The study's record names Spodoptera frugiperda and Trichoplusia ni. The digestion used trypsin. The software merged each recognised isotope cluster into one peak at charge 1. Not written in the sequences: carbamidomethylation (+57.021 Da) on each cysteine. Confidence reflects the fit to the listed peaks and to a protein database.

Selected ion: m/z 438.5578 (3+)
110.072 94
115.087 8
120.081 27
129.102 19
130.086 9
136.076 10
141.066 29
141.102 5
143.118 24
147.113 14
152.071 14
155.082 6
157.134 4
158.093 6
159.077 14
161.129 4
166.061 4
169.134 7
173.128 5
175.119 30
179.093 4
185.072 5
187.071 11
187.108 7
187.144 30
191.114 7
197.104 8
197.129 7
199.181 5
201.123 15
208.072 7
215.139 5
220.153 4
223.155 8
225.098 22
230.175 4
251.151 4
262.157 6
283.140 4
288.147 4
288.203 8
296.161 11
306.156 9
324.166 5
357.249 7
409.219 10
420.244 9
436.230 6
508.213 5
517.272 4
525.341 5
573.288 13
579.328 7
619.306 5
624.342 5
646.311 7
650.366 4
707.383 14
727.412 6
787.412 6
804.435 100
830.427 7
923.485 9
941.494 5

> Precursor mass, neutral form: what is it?
1312.652 Da, where the mass equals 3 times (m/z − 1.00728).

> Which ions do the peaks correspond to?
y1 +R (175.119) | y3 +FS (409.219) | y5 +GI (579.328) | y6 +A (650.366) | y7 +G (707.383) | y8 +P (804.435) | y9 +H (941.494) | b2 +AD (187.071) | y1-NH3 (158.093) | y8-NH3 (787.412) | y9-H2O (923.485) | a2 (159.077) | int PG (155.082) | int VS (187.108) | int SH-CO (197.104) | int SH (225.098) | int PGAG (283.140) | int VSH-H2O (306.156) | int VSH (324.166) | H immonium (110.072) | F immonium (120.081)

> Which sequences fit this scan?
1. ADVSHPGAGIFSR, secure, 99%

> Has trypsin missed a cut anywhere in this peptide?
It has none.

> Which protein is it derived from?
SFRICE_006398 (SFRICE_006398, A0A2H1W2I5, Spodoptera frugiperda), residues 1058 to 1070 (other genes whose proteins hold it: 2).

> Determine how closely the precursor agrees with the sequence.
-0.6 ppm, based on a calculated m/z of 438.5581.